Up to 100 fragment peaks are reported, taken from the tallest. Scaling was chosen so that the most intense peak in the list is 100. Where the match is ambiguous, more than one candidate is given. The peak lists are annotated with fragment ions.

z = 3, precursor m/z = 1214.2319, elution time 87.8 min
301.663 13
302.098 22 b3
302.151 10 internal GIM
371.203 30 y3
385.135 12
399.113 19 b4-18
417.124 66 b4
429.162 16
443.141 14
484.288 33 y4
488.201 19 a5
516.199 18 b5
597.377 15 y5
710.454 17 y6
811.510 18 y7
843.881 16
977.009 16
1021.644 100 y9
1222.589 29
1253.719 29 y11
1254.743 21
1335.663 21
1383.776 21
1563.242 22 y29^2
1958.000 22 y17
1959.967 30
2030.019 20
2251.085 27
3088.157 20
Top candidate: DGEDVGAGDQGIMFGYATDETEETMPLTLILSHK (90%)
Modified residues: none
Elemental formula: C156H242N38O58S2
Monoisotopic mass: 3639.6597 Da
Cleavages seen: 11 of 33
Order taken from the database: D1-E3, G6-A17, T18-E23, T24-M25, P26-L27, S32-K34

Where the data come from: For digestion, trypsin was used. Fragmentation technique: HCD.